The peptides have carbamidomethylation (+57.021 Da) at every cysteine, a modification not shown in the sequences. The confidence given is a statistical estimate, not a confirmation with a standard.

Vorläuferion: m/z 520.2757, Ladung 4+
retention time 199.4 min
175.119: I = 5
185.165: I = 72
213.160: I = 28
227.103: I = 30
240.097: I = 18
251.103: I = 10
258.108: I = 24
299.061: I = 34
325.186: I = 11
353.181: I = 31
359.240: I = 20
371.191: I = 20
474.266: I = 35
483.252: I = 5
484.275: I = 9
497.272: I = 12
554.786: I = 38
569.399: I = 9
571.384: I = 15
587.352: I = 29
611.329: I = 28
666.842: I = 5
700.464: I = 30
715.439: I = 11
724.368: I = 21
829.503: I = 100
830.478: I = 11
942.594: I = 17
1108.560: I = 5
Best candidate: EQIIFPEIDYDKIDALR, probability 99%
Formula: C95H148N22O30
Mass error: +0.3 ppm
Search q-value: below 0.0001
Organism: Pseudomonas putida
Explained peaks: 175.119 [y1]; 359.240 [y3]; 474.266 [y4]; 587.352 [y5]; 715.439 [y6]; 830.478 [y7]; 497.272 [y8²⁺]; 1108.560 [y9]; 554.786 [y9²⁺]; 611.329 [y10²⁺]; 724.368 [y12²⁺]; 483.252 [y12³⁺]; 258.108 [b2]; 371.191 [b3]; 484.275 [b4]; 666.842 [y11-H2O²⁺]; 240.097 [b2-H2O]; 353.181 [b3-H2O]; 227.103 [int. PE]

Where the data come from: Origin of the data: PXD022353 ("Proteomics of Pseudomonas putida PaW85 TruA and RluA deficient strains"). Material from Pseudomonas putida KT2440 was analysed. Experimental condition: strain: PaW85 (KT2440 isogenic); material: whole cells; genotype: rluA deletion; medium: M9 glucose + casamino acids; time: mid-log phase. Peptides were produced with trypsin as the protease. For these measurements the instrument was LTQ Orbitrap XL.